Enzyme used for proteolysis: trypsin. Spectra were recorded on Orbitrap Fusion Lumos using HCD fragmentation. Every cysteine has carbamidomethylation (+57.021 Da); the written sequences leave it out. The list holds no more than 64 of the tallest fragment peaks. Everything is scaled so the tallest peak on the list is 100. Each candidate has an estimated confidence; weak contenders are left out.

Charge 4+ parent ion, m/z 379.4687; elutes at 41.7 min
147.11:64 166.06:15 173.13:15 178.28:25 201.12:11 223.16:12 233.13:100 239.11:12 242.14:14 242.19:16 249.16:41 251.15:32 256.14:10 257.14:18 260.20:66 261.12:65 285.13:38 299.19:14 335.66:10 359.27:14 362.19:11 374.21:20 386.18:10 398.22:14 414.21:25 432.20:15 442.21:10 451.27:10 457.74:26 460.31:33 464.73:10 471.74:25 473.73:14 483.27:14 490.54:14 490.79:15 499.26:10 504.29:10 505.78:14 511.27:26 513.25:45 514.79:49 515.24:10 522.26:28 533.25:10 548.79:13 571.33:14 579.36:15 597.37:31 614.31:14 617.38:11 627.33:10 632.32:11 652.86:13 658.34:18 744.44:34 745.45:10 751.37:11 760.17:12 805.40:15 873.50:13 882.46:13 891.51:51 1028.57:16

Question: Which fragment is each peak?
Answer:
- 147.11: y1
- 260.20: y2
- 359.27: y3
- 460.31: y4
- 597.37: y5
- 299.19: y5²⁺
- 744.44: y6
- 891.51: y7
- 1028.57: y8
- 514.79: y8²⁺
- 571.33: y9²⁺
- 652.86: y10²⁺
- 374.21: b3
- 242.19: y2-H2O
- 579.36: y5-H2O
- 873.50: y7-H2O
- 505.78: y8-H2O²⁺
- 386.18: FHT internal
- 398.22: IHF internal
- 414.21: YIH internal
- 432.20: HFF internal
- 451.27: HTVL internal
- 511.27: PYIH internal
- 533.25: FFHT internal
- 658.34: PYIHF internal
- 805.40: PYIHFF internal

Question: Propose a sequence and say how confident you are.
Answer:
1. LPYIHFFHTVLK (confidence 0.99)

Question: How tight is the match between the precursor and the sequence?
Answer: Taking 379.4684 as the calculated m/z, the error equals +0.7 ppm.

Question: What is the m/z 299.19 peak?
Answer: Ion: y5²⁺. m/z: 299.19. Corresponds to the last 5 residues (HTVLK), charge 2+.